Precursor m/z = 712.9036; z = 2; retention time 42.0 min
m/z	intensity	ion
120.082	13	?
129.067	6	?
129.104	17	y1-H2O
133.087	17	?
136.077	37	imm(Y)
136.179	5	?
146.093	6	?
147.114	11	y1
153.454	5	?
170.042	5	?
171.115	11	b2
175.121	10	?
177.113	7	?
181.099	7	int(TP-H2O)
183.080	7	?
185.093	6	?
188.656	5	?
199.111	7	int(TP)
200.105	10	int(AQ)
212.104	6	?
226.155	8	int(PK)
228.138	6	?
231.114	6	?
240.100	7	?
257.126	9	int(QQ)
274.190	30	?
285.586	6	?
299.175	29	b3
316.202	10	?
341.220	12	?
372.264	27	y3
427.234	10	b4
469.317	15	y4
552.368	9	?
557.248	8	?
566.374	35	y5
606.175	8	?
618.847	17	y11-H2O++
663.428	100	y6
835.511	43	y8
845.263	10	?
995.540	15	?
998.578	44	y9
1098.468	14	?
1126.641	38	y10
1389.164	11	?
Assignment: VAQQYATPPPPKK (confidence 99%)
Calculated mass: 1423.7823 Da | Mass error: +7.2 ppm | From protein: RING1 and YY1-binding protein (RYBP, Q8N488) | Species: Homo sapiens | Measured neutral mass: 1423.793 Da | Order not shown by the fragments: V1-A2, A6-T7, P11-K12

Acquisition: Material from Homo sapiens was analysed. Frag. method: HCD.